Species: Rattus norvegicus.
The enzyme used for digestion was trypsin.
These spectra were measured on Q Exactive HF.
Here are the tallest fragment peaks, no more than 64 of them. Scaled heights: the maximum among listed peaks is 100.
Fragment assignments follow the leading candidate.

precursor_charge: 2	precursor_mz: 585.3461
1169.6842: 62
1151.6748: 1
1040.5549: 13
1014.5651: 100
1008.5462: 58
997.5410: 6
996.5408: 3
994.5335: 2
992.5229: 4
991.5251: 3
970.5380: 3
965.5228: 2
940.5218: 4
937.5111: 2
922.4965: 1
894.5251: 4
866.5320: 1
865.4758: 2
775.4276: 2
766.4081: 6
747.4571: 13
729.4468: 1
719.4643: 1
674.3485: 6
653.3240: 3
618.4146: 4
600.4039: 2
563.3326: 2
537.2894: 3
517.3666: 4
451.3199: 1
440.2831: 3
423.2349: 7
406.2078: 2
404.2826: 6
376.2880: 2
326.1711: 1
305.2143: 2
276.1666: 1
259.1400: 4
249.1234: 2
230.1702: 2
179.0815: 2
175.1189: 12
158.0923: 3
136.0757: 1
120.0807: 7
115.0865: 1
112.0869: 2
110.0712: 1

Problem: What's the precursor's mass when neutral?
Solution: The neutral mass is 1168.678 Da, from (m/z − 1.00728) × 2.

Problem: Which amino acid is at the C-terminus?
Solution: Arginine, i.e. R.

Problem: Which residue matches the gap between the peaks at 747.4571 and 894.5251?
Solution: Delta = 147.0680; match: phenylalanine (F) (residue mass 147.0684).

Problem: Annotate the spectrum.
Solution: 175.12 -> y1 +R | 276.17 -> y2 +T | 423.23 -> y3 +F | 653.32 -> y5 +TE | 766.41 -> y6 +L | 404.28 -> b1 +(tmtpro)-V | 517.37 -> b2 +L | 618.41 -> b3 +T | 747.46 -> b4 +E | 894.53 -> b5 +F | 158.09 -> y1-NH3 | 259.14 -> y2-NH3 | 406.21 -> y3-NH3 | 600.40 -> b3-H2O | 729.45 -> b4-H2O | 376.29 -> a1 | 719.46 -> a4 | 866.53 -> a5 | 1169.68 -> prec | 112.09 -> imm(R-NH3) | 120.08 -> imm(F) | 305.21 -> whole tag

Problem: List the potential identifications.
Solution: (tmtpro)-VLTEFTR
Reliability: 99%

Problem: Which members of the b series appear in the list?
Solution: b1, b2, b3, b4 and b5.

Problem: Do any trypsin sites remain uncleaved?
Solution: Missed cleavages: none.

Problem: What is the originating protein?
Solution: Importin 9 (Ipo9, D4A857), residues 169 to 175.